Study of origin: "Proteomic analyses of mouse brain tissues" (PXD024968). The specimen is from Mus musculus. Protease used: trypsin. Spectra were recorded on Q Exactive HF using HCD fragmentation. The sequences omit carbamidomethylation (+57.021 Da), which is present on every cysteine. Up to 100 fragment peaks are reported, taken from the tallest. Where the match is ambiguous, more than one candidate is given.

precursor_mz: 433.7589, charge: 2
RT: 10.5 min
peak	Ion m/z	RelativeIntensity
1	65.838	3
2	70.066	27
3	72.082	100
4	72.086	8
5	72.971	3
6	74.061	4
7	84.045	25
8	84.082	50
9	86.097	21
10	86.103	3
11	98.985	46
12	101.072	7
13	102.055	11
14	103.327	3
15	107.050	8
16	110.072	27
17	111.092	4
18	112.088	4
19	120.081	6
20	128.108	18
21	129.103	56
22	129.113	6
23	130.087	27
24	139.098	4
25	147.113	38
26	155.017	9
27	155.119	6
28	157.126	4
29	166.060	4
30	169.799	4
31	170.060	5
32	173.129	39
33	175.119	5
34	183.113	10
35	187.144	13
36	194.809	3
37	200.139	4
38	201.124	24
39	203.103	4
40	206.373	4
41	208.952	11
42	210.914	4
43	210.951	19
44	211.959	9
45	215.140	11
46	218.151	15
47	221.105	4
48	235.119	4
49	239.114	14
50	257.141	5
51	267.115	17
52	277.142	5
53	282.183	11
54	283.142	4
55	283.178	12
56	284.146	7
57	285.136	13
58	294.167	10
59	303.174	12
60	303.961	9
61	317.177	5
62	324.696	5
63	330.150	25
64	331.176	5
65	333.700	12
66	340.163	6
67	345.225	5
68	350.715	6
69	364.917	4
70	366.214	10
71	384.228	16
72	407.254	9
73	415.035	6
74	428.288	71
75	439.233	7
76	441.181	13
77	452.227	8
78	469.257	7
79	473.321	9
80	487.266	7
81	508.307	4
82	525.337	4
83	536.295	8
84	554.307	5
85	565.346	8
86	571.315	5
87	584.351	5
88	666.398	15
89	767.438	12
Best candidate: VTTHPLAK
Match probability: 99%
Not ruled out: none
Formula: C39H67N11O11
Bond coverage: 6 of 7
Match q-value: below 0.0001
Protein: Parkinson disease protein 7 homolog (Park7, Q99LX0)
Position in protein: 123-130
Precursor neutral mass: 865.503 Da
Residues the ladder does not order: P5-L6
Peaks accounted for:
70.066 → imm(P)
72.082 → imm(V)
74.061 → imm(T)
84.082 → imm(K-NH3)
86.097 → imm(L/I)
110.072 → imm(H)
129.103 → y1-H2O
130.087 → y1-NH3
147.113 → y1
173.129 → a2
183.113 → b2-H2O
200.139 → y2-H2O
201.124 → b2
203.103 → TT internal
218.151 → y2
221.105 → TH-H2O internal
235.119 → HP internal
239.114 → TH internal
282.183 → PLA internal
283.178 → y5^2+
324.696 → y6-H2O^2+
333.700 → y6^2+
340.163 → TTH internal
384.228 → y7^2+
428.288 → y4
439.233 → b4
565.346 → y5
666.398 → y6
767.438 → y7